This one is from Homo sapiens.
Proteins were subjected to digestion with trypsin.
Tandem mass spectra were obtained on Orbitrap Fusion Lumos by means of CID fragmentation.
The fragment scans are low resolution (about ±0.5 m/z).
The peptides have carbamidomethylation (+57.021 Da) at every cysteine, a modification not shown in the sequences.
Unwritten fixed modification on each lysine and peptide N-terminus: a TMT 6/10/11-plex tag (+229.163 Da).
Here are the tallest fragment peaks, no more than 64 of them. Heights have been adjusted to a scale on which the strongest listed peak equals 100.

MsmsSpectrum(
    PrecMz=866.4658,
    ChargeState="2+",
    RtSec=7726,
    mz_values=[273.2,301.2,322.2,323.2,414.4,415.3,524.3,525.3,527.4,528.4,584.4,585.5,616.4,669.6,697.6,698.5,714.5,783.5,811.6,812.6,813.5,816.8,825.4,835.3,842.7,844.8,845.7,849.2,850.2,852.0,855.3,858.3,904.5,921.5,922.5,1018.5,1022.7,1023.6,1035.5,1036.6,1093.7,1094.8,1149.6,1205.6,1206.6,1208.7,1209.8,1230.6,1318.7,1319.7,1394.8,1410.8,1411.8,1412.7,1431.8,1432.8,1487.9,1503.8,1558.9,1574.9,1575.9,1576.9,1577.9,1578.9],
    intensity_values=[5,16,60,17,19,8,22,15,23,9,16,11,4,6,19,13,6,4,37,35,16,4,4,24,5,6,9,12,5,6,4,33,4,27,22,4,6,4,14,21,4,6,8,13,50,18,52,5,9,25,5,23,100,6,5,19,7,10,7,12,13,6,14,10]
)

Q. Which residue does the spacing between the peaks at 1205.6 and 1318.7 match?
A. The gap is 113.1, which matches leucine or isoleucine (L/I), residue mass 113.1.

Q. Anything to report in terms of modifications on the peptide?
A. Modifications to report: none.

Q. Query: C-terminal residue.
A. Arginine, i.e. R.

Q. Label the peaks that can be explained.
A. 322.2 (y2); 524.3 (y4); 921.5 (y8); 1035.5 (y9); 1205.6 (y11); 1318.7 (y12); 1431.8 (y13); 301.2 (b1); 414.4 (b2); 527.4 (b3); 584.4 (b4); 697.6 (b5); 811.6 (b6); 1022.7 (b8); 1093.7 (b9); 1208.7 (b10); 1410.8 (b12); 904.5 (y8-17); 1018.5 (y9-17); 273.2 (a1); 669.6 (a5); 783.5 (a6); 528.4 (b3+i); 1023.6 (b8+i)

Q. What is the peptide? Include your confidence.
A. ALLGLNPNADSDFR
Posterior probability: 0.99
Alternatives: none close

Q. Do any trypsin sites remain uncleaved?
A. No missed sites.

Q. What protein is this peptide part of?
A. Exportin-T (XPOT, O43592), residues 5 to 18.

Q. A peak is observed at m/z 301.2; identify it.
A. m/z 301.2 is due to b1, that is, the first residue (A), charge 1+.

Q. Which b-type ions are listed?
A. b1, b2, b3, b4, b5, b6, b8, b9, b10 and b12.